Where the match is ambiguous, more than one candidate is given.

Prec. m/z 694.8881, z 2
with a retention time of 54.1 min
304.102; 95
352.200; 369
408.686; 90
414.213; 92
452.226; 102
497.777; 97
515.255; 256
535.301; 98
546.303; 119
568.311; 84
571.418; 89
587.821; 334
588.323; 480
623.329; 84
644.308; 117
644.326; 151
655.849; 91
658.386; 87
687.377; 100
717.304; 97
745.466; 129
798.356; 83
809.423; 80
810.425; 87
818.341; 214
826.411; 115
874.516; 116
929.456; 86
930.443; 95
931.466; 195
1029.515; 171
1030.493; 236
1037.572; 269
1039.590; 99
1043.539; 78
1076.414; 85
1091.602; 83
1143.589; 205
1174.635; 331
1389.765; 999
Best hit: TLHYEC[Propionamide]IVLVK - 0.99
Elemental formula: C64H105N15O17S; Monoisotopic mass: 1387.7534 Da; Precursor mass error: +6.0 ppm; Matched intensity: 48%; Cleavages seen: 7 of 10; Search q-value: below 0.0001; Protein: ADP-sugar pyrophosphatase (NUDT5, Q9UKK9); Observed mass: 1387.762 Da; Order not shown by the fragments: T1-L2, I7-V8, V10-K11
Assignments: {"b3": 352.200, "int(LHY)": 414.213, "b4": 515.255, "y5": 571.418, "y9^2": 587.821, "y9^2 M+1": 588.323, "b5": 644.308, "y6": 745.466, "b6": 818.341, "y7": 874.516, "b8": 1030.493, "y8": 1037.572, "b9": 1143.589, "y9": 1174.635}

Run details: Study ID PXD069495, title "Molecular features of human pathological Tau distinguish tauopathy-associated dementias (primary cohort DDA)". The sample material stems from Homo sapiens. Recorded for this sample: material: cerebral cortex; clinical group: chronic traumatic encephalopathy; extract: sarkosyl-insoluble fraction. Protease: trypsin. The instrument was timsTOF Pro.